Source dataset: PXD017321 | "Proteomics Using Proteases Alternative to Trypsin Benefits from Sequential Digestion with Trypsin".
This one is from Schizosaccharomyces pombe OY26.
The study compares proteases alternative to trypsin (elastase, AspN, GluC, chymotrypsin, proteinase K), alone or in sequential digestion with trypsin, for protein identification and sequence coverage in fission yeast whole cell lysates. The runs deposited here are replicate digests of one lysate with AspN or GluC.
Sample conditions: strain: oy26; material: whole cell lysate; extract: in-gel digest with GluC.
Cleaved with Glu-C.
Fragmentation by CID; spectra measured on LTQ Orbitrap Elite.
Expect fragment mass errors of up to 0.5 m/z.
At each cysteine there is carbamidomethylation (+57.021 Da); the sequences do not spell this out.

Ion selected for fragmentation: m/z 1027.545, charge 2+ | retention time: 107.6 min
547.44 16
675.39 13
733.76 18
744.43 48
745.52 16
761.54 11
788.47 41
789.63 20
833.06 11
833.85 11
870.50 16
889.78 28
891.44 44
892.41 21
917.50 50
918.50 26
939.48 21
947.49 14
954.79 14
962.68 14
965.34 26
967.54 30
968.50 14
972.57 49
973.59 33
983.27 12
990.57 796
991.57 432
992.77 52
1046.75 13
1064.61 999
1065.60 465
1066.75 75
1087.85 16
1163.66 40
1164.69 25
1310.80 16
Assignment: TKADASAVFVPPPLAAGAIEE
Chance of being right: 90%
Share of listed intensity explained: 84%
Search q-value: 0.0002
Observed mass: 2053.075 Da
Order not fixed by the main ion series: T1-V8, P13-E21
Peak annotations:
y9+	870.50
y10+	967.54
y11+	1064.61
y12+	1163.66
b8+	744.43
b9+	891.44
b10+	990.57
b10-H2O+	972.57
b8+ isotope	745.52
b9+ isotope	892.41
y10+ isotope	968.50
b10+ isotope	991.57
y11+ isotope	1065.60
y12+ isotope	1164.69